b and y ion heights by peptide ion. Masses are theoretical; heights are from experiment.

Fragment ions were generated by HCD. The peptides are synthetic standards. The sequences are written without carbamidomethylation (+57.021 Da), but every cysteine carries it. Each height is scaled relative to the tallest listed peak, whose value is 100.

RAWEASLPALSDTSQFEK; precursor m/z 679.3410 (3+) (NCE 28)
(147.113, 5) [y1]
(276.155, 3) [y2]
(351.172, 1) [b6^2]
(407.714, 4) [b7^2]
(414.225, 1) [b3]
(423.224, 7) [y3]
(456.240, 11) [b8^2]
(491.759, 6) [b9^2]
(527.756, 3) [y9^2]
(543.267, 5) [b4]
(548.301, 3) [b10^2]
(551.282, 4) [y4]
(591.817, 3) [b11^2]
(611.801, 62) [y11^2]
(614.305, 6) [b5]
(638.314, 9) [y5]
(668.343, 3) [y12^2]
(699.854, 1) [b13^2]
(701.337, 31) [b6]
(739.362, 16) [y6]
(814.421, 100) [b7]
(854.389, 21) [y7]
(941.421, 59) [y8]
(982.510, 38) [b9]
(1054.505, 24) [y9]
(1095.595, 5) [b10]
(1125.542, 12) [y10]
(1222.595, 26) [y11]

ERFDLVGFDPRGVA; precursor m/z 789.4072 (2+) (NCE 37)
(286.151, 3) [b2]
(402.246, 1) [y4]
(499.299, 100) [y5]
(548.246, 13) [b4]
(661.330, 2) [b5]
(666.838, 1) [b11^2]
(760.399, 1) [b6]
(817.420, 2) [b7]
(818.416, 2) [y8]
(917.484, 2) [y9]
(964.489, 2) [b8]
(1030.568, 2) [y10]
(1079.516, 46) [b9]

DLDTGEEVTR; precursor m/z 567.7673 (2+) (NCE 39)
(175.119, 39) [y1]
(229.118, 55) [b2]
(276.167, 21) [y2]
(344.145, 12) [b3]
(375.235, 29) [y3]
(445.193, 1) [b4]
(504.278, 41) [y4]
(631.257, 1) [b6]
(633.320, 18) [y5]
(690.342, 83) [y6]
(791.389, 98) [y7]
(906.416, 100) [y8]

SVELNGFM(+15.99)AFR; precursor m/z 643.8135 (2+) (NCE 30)
(175.119, 23) [y1]
(187.108, 100) [b2]
(316.150, 75) [b3]
(322.187, 15) [y2]
(393.224, 23) [y3]
(429.234, 4) [b4]
(429.700, 4) [y7^2]
(540.260, 23) [y4]
(687.328, 15) [y5]
(744.350, 61) [y6]
(858.393, 88) [y7]
(971.477, 48) [y8]
(1100.519, 49) [y9]

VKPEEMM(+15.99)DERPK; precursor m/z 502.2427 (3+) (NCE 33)
(147.113, 3) [y1]
(228.171, 10) [b2]
(244.166, 11) [y2]
(265.158, 6) [y4^2]
(396.189, 2) [y6^2]
(400.267, 9) [y3]
(461.710, 5) [y7^2]
(526.231, 7) [y8^2]
(529.309, 35) [y4]
(590.752, 8) [y9^2]
(631.281, 2) [b10^2]
(639.279, 100) [y10^2]
(644.336, 18) [y5]
(679.808, 7) [b11^2]
(703.326, 8) [y11^2]
(791.372, 13) [y6]
(922.412, 15) [y7]
(1051.455, 22) [y8]
(1180.497, 12) [y9]

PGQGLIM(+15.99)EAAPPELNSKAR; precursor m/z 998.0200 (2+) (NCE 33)
(175.119, 3) [y1]
(246.156, 1) [y2]
(283.140, 12) [b3]
(340.162, 8) [b4]
(453.246, 17) [b5]
(461.283, 2) [y4]
(506.283, 2) [y9^2]
(566.330, 8) [b6]
(575.326, 3) [y5]
(688.410, 6) [y6]
(713.365, 1) [b7]
(842.408, 4) [b8]
(913.445, 6) [b9]
(914.505, 9) [y8]
(949.494, 1) [y18^2]
(984.482, 10) [b10]
(1011.558, 100) [y9]
(1082.595, 27) [y10]
(1153.632, 21) [y11]
(1282.675, 17) [y12]
(1429.710, 12) [y13]
(1542.794, 7) [y14]
(1712.900, 2) [y16]